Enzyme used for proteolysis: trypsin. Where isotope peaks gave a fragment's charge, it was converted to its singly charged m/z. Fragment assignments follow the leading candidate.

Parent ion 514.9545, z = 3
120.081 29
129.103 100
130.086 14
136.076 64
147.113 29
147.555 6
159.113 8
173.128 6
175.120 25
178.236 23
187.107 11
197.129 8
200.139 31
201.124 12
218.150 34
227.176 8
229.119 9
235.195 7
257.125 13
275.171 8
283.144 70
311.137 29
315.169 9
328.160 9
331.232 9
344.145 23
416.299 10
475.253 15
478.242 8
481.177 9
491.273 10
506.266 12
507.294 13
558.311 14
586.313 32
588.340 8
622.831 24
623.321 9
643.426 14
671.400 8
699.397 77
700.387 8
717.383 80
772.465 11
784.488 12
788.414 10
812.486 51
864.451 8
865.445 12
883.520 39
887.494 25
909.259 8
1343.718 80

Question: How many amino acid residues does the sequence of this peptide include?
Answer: Residue count: 13.

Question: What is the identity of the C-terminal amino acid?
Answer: Lysine [K].

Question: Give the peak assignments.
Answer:
y1: 147.113
y3: 416.299
y5: 643.426
y6: 772.465
y7: 887.494
y9^2: 558.311
y10^2: 622.831
y11: 1343.718
y12^3: 491.273
b2: 200.139
y1-H2O: 129.103
y1-NH3: 130.086
int(VED): 344.145

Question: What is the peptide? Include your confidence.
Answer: AKVEDIDENLLRK [0.99]